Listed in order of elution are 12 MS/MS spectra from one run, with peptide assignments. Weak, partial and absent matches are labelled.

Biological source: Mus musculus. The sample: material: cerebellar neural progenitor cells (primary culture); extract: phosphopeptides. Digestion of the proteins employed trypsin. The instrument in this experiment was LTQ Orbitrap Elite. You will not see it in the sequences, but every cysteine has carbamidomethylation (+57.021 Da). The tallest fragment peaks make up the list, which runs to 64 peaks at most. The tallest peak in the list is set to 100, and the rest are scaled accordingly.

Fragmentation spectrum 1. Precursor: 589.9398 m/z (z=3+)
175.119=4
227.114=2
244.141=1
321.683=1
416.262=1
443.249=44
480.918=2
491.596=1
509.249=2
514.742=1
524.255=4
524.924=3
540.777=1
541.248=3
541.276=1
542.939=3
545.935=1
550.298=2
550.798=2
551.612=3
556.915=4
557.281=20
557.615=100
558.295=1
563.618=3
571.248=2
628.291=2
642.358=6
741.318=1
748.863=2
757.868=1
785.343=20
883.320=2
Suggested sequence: TES(ph)RDVDSRPEIQR
Estimated confidence: 60%
Next best: T(ph)ESRDVDSRPEIQR (confidence 30%)
The peaks do not settle the modification site.
Protein's organism: Mus musculus | Measured neutral mass: 1766.798 Da
Identified fragments for the leading candidate:
- 175.119: y1
- 244.141: internal SR
- 321.683: y5^2+
- 416.262: y3
- 443.249: y7^2+
- 514.742: b9-H3PO4^2+
- 550.298: y9^2+
- 550.798: y9^2+ 13C
- 557.281: p-H3PO4^3+
- 571.248: b5-H3PO4
- 642.358: y5
- 785.343: b7-H3PO4
- 883.320: b7

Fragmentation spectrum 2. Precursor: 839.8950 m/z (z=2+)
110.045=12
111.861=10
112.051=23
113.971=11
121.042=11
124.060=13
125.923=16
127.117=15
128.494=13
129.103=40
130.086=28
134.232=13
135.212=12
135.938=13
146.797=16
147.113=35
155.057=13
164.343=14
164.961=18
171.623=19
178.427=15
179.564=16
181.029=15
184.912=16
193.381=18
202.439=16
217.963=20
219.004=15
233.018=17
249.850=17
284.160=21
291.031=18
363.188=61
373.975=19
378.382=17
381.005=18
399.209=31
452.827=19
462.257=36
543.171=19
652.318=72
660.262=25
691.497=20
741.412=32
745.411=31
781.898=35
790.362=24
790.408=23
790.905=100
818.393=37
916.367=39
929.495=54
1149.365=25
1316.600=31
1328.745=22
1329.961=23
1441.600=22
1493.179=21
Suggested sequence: AGGGRPSS(ph)PSPSVVSEK
Estimated confidence: 75%
Next best: AGGGRPS(ph)SPSPSVVSEK (confidence 15%)
The peaks do not settle the modification site.
Protein's organism: Mus musculus | Measured neutral mass: 1677.775 Da
Identified fragments for the leading candidate:
- 129.103: y1-H2O
- 130.086: y1-NH3
- 147.113: y1
- 284.160: internal PSV
- 363.188: y3
- 399.209: b5
- 462.257: y4
- 652.318: b8-H3PO4
- 745.411: y7
- 790.905: p-H3PO4^2+
- 916.367: b10-H2O
- 929.495: y9
- 1316.600: b14

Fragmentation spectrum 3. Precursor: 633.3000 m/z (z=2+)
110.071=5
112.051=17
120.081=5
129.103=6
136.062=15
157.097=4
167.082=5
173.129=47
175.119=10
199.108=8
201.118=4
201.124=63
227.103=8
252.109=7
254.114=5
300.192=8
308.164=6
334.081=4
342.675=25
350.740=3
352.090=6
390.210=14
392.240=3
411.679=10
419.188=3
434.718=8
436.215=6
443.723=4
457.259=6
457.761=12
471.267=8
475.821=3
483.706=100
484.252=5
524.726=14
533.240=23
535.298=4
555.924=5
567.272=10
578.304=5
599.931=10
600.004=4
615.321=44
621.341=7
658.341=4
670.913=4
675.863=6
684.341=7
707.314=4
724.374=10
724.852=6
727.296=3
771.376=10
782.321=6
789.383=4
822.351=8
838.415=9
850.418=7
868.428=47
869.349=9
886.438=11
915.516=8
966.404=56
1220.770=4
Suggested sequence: SIVPSS(ph)PQSQR
Estimated confidence: 99%
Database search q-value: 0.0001 | Protein's organism: Mus musculus | Measured neutral mass: 1264.585 Da | Stretches of unproven order: S1-I2, P7-Q8, S9-Q10
Identified fragments:
- 173.129: a2
- 175.119: y1
- 201.124: b2
- 300.192: b3
- 308.164: y5^2+
- 334.081: internal PSS(ph)-H2O
- 342.675: y6-H3PO4^2+
- 352.090: internal PSS(ph)
- 390.210: y3
- 434.718: y8-H3PO4^2+
- 483.706: y8^2+
- 484.252: y9-H3PO4^2+
- 524.726: y9-NH3^2+
- 533.240: y9^2+
- 615.321: y5
- 684.341: y6-H3PO4
- 771.376: y7-H3PO4
- 782.321: y6
- 868.428: y8-H3PO4
- 869.349: y7
- 966.404: y8

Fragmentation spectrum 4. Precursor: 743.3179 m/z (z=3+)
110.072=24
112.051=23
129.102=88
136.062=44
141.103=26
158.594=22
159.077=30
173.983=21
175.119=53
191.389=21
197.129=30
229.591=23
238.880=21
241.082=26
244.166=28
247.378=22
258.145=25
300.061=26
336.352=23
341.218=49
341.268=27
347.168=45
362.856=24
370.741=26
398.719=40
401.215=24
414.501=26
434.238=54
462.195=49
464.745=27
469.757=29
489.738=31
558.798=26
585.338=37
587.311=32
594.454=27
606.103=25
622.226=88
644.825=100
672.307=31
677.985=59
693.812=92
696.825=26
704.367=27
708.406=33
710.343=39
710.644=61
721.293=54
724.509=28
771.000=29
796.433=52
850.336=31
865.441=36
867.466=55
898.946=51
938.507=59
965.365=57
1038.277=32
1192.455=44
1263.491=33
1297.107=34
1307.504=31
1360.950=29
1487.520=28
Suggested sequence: TVRPEVNAAAS(ph)SDEVCDGDR
Estimated confidence: 65%
Next best: TVRPEVNAAASS(ph)DEVCDGDR (confidence 35%)
The peaks do not settle the modification site.
Protein's organism: Mus musculus | Measured neutral mass: 2226.932 Da
Identified fragments for the leading candidate:
- 175.119: y1
- 347.168: y3
- 398.719: b7^2+
- 434.238: b8^2+
- 462.195: y4
- 469.757: b9^2+
- 622.226: y5
- 721.293: y6
- 796.433: b7
- 850.336: y7
- 867.466: b8
- 938.507: b9
- 965.365: y8
- 1192.455: y11-H3PO4
- 1263.491: y12-H3PO4

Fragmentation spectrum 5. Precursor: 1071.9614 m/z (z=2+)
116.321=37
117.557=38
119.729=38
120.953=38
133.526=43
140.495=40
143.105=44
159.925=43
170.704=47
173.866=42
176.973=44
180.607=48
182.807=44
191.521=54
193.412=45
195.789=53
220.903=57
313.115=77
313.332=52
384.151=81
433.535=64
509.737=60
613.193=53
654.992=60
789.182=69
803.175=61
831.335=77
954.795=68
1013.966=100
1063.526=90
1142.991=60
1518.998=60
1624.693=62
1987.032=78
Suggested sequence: (pyro)-QSNASS(ph)DVEVEEKETNVSK
Estimated confidence: 30%
Next best: (pyro)-QSNAS(ph)SDVEVEEKETNVSK (confidence 20%); another sequence or form (confidence 50%)
The peaks do not settle the modification site.
Measured neutral mass: 2141.908 Da
Identified fragments for the leading candidate:
- 313.115: b3
- 384.151: b4
- 1063.526: y9

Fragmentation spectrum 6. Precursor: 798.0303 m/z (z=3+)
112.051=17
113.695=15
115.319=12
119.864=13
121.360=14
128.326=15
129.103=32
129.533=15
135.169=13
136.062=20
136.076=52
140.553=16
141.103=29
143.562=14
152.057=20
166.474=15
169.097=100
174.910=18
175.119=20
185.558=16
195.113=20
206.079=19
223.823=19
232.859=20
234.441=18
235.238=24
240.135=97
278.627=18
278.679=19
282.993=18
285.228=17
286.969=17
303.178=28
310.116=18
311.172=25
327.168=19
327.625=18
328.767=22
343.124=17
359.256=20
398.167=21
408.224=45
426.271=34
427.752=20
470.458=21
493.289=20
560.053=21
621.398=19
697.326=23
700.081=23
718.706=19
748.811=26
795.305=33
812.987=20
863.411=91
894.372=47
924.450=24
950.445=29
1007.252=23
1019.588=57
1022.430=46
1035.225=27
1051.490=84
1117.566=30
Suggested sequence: RQDS(ph)DLVQYGVTSPSSAEASSK
Estimated confidence: 90%
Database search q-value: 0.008 | Measured neutral mass: 2391.069 Da | Stretches of unproven order: R1-L6, Y9-V11, P14-K22
Identified fragments:
- 129.103: y1-H2O
- 136.076: Y immonium
- 697.326: b6-H3PO4
- 795.305: b6
- 863.411: y9
- 894.372: b7
- 924.450: b8-H3PO4
- 950.445: y10
- 1022.430: b8
- 1051.490: y11

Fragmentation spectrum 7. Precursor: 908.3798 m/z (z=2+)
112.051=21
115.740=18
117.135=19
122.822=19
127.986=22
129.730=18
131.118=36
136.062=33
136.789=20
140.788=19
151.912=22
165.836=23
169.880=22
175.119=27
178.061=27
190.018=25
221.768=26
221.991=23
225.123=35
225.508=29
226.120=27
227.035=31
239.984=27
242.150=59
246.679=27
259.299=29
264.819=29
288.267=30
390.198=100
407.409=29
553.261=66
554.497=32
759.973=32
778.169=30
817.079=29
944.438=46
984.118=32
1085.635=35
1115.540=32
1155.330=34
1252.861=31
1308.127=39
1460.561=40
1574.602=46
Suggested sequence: IQNTGDY(ph)YDLYGGEK
Estimated confidence: 85%
Next best: another sequence or form (confidence 15%)
Protein's organism: Mus musculus | Measured neutral mass: 1814.745 Da | Stretches of unproven order: I1-Q2, T4-Y7, Y8-L10, G12-K15
Identified fragments:
- 225.123: b2-NH3
- 242.150: b2
- 390.198: y4
- 553.261: y5
- 944.438: y8
- 1460.561: y12
- 1574.602: y13

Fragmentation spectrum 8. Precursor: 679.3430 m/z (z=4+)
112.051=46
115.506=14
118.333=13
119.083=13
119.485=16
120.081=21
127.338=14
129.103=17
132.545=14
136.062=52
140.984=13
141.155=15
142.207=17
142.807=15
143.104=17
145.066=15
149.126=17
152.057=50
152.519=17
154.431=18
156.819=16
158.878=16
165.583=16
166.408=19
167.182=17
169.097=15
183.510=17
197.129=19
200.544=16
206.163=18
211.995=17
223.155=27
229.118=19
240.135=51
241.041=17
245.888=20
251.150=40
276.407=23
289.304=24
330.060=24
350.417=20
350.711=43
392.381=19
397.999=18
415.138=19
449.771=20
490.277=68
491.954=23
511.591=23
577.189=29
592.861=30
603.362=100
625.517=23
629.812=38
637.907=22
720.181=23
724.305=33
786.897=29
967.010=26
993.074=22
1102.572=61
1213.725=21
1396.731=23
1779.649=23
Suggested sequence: HIPAALPVSGTLS(ph)SSNPDLLQSHHR
Estimated confidence: 40%
Next best: HIPAALPVSGTLSS(ph)SNPDLLQSHHR (confidence 25%); HIPAALPVSGTLSSS(ph)NPDLLQSHHR (confidence 20%); another sequence or form (confidence 15%)
The peaks do not settle the modification site.
Protein's organism: Mus musculus | Measured neutral mass: 2713.343 Da
Identified fragments for the leading candidate:
- 223.155: a2
- 240.135: internal PAA
- 251.150: b2
- 350.711: b7^2+
- 490.277: b5
- 603.362: b6
- 786.897: y14-H3PO4^2+
- 1102.572: y9

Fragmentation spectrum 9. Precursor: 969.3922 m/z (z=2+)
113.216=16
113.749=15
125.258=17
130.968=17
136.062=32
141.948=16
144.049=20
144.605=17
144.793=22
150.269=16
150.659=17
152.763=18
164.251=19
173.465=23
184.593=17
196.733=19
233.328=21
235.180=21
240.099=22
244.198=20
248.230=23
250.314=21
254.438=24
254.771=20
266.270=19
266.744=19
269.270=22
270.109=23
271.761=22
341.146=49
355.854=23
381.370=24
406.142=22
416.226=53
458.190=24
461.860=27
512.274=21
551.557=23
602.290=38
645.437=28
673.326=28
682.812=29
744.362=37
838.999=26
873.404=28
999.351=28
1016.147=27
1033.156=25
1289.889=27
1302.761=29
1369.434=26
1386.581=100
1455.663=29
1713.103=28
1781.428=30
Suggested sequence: (pyro)-QGTAIGS(ph)EEEEAAGESGPR
Estimated confidence: 90%
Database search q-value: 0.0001 | Protein's organism: Mus musculus | Measured neutral mass: 1936.770 Da | Stretches of unproven order: Q1-T3, I5-E10, G14-E15, S16-R19
Identified fragments:
- 270.109: b3
- 341.146: b4
- 416.226: y4
- 602.290: y6
- 673.326: y7
- 744.362: y8
- 873.404: y9
- 1386.581: y14-H3PO4

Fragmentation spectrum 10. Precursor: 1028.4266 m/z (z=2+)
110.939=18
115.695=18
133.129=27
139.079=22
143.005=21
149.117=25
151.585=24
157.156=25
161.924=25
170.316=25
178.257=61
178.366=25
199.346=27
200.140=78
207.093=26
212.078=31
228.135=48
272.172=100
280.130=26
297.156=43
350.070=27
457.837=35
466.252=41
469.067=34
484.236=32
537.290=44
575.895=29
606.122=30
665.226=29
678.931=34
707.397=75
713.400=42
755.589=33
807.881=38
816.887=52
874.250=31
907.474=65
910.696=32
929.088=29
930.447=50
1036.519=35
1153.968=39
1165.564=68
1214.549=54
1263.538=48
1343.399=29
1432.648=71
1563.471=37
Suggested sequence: NIS(ph)LS(ph)SEEEAEGLAGHPR
Estimated confidence: 60%
Next best: NIS(ph)LSS(ph)EEEAEGLAGHPR (confidence 25%); NISLS(ph)S(ph)EEEAEGLAGHPR (confidence 10%)
The peaks do not settle the modification site.
Protein's organism: Mus musculus | Measured neutral mass: 2054.839 Da
Identified fragments for the leading candidate:
- 200.140: a2
- 228.135: b2
- 272.172: y2
- 297.156: b3-H3PO4
- 466.252: y4
- 537.290: y5
- 707.397: y7
- 907.474: y9
- 1036.519: y10
- 1165.564: y11

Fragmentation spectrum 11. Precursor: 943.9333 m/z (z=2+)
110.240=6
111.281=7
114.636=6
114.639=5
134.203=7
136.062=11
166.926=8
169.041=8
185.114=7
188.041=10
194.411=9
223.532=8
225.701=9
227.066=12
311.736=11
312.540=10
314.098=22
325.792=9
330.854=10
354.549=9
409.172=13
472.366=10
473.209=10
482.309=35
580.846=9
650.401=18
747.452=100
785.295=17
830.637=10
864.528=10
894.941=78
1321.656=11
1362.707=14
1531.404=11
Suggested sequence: (ac)-S(ph)DSLDNEEKPPAPPLR
Estimated confidence: 75%
Next best: (ac)-SDS(ph)LDNEEKPPAPPLR (confidence 15%)
The peaks do not settle the modification site.
Protein's organism: Mus musculus | Measured neutral mass: 1885.852 Da
Identified fragments for the leading candidate:
- 227.066: b2-H3PO4
- 314.098: b3-H3PO4
- 482.309: y4
- 650.401: y6
- 747.452: y7
- 785.295: b7-H3PO4
- 894.941: p-H3PO4^2+
- 1362.707: y12

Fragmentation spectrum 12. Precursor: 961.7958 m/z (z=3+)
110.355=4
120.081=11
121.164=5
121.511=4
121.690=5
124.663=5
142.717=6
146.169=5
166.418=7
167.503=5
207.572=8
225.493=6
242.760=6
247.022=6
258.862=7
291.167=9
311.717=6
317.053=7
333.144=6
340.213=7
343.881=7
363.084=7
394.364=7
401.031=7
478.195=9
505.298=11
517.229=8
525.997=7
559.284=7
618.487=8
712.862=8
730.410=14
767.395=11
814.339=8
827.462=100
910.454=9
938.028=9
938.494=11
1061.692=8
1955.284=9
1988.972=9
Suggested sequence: TEAVS(ph)PTVSQLSAVFENSEPPGALTSGK
Estimated confidence: 35%
Next best: TEAVSPTVSQLSAVFENS(ph)EPPGALTSGK (confidence 5%); TEAVSPTVSQLS(ph)AVFENSEPPGALTSGK (confidence 5%); another sequence or form (confidence 55%)
The peaks do not settle the modification site.
Measured neutral mass: 2882.366 Da
Identified fragments for the leading candidate:
- 120.081: F immonium
- 291.167: y3
- 478.195: internal FENS
- 505.298: y5
- 730.410: y8
- 767.395: b8-H3PO4
- 827.462: y9
- 938.494: y10-H2O